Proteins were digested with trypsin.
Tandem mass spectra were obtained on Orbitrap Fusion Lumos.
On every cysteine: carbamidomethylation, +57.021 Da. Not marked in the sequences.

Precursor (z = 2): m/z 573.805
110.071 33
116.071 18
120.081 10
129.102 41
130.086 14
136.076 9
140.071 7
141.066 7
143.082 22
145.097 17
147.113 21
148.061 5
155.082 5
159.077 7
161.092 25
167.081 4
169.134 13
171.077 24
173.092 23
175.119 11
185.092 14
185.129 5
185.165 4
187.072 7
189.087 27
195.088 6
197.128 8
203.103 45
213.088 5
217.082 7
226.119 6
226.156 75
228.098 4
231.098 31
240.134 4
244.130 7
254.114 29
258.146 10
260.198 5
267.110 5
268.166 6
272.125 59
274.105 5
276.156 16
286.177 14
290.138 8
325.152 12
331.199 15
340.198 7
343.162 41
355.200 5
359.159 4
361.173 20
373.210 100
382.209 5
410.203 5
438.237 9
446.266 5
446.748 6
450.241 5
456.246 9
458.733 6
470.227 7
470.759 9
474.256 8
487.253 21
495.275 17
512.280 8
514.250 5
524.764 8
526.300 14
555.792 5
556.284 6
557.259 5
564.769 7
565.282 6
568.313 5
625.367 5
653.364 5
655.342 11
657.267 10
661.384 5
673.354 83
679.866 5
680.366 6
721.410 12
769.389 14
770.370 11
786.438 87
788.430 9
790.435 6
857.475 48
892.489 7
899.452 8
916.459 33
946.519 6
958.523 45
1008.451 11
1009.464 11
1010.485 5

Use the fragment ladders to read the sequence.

The neutral mass of the precursor (m/z 573.805, 2+) is 1145.595 Da.

y series read C-terminus first; origin at water plus a proton (19.018):
y1 148.061: +129.043 = E
y2 276.156: +128.095 = K
y3 373.210: +97.054 = P
y4 487.253: +114.043 = N
y6 673.354: +186.101 = tentatively S + V, order unknown
y7 786.438: +113.084 = L/I
y8 857.475: +71.037 = A
y9 958.523: +101.048 = T
MH+ - last y ion: 188.08 = tentatively G + M, or S + T, order unknown

Here is the b series, read from the N-terminus and starting from a proton (1.007):
b2 189.087: +188.080 = tentatively G + M, or S + T, order unknown
b3 290.138: +101.051 = T
b4 361.173: +71.035 = A
b5 474.256: +113.083 = L/I

Result: [gap 188.080]TAL[gap 186.101]NPKE, incomplete where a mass is shown. Each L may be isoleucine.

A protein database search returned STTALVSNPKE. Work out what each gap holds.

188.080 = ST (calculated 188.080)
186.101 = VS (calculated 186.100)
The whole peptide comes to 1145.593 Da, against 1145.595 measured.

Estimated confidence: secure
Peak assignments: y1+ 148.061; y2+ 276.156; y3+ 373.210; y4+ 487.253; y6+ 673.354; y7+ 786.438; y8+ 857.475; y9+ 958.523; b2+ 189.087; b3+ 290.138; b4+ 361.173; b5+ 474.256; y2-H2O+ 258.146; y3-H2O+ 355.200; y4-NH3+ 470.227; y5-NH3+ 557.259; y6-H2O+ 655.342; y9-H2O++ 470.759; b2-H2O+ 171.077; b3-H2O+ 272.125; b4-H2O+ 343.162; b5-H2O+ 456.246; a2+ 161.092; int TA-CO 145.097; int TA-H2O 155.082; int TA 173.092; int TT-H2O 185.092; int AL 185.129; int TT 203.103; int PK 226.156; int TAL-H2O 268.166; int TAL 286.177; int NPK 340.198